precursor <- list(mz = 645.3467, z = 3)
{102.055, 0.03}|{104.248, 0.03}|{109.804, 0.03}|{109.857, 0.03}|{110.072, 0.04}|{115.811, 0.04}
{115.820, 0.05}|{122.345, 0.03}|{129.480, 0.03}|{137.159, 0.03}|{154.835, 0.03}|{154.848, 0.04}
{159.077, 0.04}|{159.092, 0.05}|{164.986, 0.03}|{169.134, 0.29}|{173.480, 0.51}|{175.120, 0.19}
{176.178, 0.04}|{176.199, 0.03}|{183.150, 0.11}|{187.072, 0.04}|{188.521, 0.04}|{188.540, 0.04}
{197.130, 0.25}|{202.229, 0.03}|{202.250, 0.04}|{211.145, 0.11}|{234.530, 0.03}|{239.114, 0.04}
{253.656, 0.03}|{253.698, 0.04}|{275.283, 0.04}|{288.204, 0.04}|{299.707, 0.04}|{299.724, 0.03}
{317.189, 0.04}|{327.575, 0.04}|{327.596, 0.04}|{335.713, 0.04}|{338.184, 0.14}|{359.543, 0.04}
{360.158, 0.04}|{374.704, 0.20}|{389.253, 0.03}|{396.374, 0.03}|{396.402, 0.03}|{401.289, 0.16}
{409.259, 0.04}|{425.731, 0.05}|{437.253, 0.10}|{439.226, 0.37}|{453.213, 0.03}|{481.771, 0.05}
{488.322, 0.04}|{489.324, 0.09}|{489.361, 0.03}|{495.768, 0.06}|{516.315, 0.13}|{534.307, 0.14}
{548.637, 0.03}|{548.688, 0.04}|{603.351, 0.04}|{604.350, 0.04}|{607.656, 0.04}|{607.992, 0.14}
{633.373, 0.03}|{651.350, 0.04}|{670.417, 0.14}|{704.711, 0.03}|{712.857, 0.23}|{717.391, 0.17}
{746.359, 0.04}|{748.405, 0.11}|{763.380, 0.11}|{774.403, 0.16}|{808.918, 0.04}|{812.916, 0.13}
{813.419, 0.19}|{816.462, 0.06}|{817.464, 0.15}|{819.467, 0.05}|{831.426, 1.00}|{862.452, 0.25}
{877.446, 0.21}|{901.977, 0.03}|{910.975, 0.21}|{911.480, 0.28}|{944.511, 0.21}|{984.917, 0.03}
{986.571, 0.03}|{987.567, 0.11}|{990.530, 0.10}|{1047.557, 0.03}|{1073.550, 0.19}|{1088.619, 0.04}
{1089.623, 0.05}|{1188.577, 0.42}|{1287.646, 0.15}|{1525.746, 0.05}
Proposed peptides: {"IPVVTHVDELGEEDLIR": "99%"}
Modifications: none | Calculated monoisotopic mass: 1933.0157 Da | Precursor error: +1.4 ppm | Share of listed intensity explained: 57% | Bonds covered: 15 of 16 | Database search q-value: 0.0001 | Protein match: ATP-dependent Clp protease ATP-binding subunit ClpX (clpX, Q72CE7) | Protein positions: 304-320 | Species: Nitratidesulfovibrio vulgaris | Observed mass: 1933.018 Da
Annotation:
ion	m/z
y1 +R	175.120
y2 +I	288.204
y3 +L	401.289
y4 +D	516.315
y6 +EE	774.403
y7 +G	831.426
y8 +L	944.511
y9 +E	1073.550
y10 +D	1188.577
y11 +V	1287.646
y12²⁺ +H	712.857
y13 +T	1525.746
y13²⁺	763.380
y14²⁺ +V	812.916
y15²⁺ +V	862.452
y16²⁺ +P	910.975
y16³⁺	607.656
b2 +IP	211.145
b9	990.530
b9²⁺	495.768
y7-H2O	813.419
y16-H2O²⁺	901.977
a2	183.150
int. PV-CO	169.134
int. GE	187.072
int. PV	197.130
int. TH	239.114
int. VTH	338.184
int. VVTH	437.253
int. THVD	453.213
int. PVVTH	534.307
int. PVVTHV	633.373
imm E	102.055
imm H	110.072
y16²⁺ isotope	911.480
Likely interfering peptide: TGNPDFIVTGIVNDVTLR, charge 3, m/z 644.35; its peaks: b2 159.077, y3 389.253, y4 488.322, y5 603.351, y6 717.391, y7 816.462, y9 986.571

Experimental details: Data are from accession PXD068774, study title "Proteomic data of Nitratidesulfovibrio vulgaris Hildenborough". Taxonomy: Nitratidesulfovibrio vulgaris str. Hildenborough. Recorded for this sample: strain: Hildenborough DSM 644; material: whole cell pellet; treatment: no sulfamethoxazole; dose: 0 µM; medium: hydrogen, acetate, sulfate; time: day 31, late stationary phase; extract: tryptic digest of crude extract. The digestion used trypsin. Precursors were fragmented using HCD; instrument: Orbitrap Fusion.